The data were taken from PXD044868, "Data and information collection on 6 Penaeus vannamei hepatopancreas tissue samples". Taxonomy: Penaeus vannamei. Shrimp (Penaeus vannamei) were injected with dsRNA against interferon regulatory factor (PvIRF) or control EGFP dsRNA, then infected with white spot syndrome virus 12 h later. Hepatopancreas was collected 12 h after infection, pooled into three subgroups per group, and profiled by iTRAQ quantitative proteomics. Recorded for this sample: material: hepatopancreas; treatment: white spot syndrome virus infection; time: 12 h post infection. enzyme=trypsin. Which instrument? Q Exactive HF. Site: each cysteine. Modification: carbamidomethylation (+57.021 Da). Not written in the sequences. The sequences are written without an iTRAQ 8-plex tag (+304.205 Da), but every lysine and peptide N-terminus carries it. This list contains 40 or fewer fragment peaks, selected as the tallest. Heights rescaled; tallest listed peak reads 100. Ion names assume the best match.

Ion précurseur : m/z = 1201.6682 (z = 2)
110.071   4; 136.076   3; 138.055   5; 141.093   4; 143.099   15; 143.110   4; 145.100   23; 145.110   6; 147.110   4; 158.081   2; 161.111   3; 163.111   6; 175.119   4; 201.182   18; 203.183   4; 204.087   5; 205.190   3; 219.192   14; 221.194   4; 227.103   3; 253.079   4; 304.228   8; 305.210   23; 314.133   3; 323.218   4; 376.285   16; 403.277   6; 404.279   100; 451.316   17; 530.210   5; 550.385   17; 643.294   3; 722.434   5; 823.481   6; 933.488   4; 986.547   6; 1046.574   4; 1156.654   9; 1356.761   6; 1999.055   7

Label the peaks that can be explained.
y1: 451.316
y2: 550.385
y4: 722.434
y5: 823.481
y6: 986.547
y8: 1156.654
y10: 1356.761
y16: 1999.055
b1: 404.279
b6: 933.488
b7: 1046.574
a1: 376.285
internal PE: 227.103
internal PES: 314.133
internal PESSE: 530.210
internal PESSEI: 643.294
Y immonium: 136.076
cleaved tag: 305.210

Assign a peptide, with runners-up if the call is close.
  VPESSEISIGLYTGDVK [high]

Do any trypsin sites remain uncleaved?
The peptide contains none.

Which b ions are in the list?
b1, b6 and b7.